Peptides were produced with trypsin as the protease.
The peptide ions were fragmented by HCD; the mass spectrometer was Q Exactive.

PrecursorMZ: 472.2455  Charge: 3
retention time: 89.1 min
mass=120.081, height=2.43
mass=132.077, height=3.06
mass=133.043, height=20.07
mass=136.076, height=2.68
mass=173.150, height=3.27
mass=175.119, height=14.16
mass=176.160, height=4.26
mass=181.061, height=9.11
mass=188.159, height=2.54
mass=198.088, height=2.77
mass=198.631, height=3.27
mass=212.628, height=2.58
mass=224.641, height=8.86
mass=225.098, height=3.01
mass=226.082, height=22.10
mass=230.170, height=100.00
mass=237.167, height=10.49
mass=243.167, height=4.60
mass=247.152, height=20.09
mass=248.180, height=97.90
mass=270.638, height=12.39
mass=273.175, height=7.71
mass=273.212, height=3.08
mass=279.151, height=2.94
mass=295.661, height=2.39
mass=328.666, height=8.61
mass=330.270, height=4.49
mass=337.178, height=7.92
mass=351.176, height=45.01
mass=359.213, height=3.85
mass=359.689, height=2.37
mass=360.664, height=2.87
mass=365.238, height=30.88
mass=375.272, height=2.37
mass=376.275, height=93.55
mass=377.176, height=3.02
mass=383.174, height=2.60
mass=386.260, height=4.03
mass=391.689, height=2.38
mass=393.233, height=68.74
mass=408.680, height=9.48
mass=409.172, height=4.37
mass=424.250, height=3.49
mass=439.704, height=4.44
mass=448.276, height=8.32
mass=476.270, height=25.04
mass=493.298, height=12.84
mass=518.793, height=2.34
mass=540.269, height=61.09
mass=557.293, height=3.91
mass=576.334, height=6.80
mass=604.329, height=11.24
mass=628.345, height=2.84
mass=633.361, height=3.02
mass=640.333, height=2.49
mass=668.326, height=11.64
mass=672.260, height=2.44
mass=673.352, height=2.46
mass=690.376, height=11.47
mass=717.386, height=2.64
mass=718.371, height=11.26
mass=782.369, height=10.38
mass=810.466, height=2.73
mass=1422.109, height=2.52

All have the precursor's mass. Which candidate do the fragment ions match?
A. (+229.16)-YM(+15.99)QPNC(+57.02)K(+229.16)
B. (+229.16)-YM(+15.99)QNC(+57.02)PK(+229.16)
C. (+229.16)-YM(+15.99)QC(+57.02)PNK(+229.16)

Selected: B, (+229.16)-YM(+15.99)QNC(+57.02)PK(+229.16).

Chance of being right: 99%
What each peak is:
ion	m/z
y1	376.275
y2(2+)	237.167
y3	633.361
b1	393.233
b2	540.269
b3	668.326
b4	782.369
b2-64	476.270
b3-64	604.329
b4-64	718.371
a1	365.238
a3	640.333
Imm-C(cam)	133.043
Imm-Y	136.076
whole tag	230.170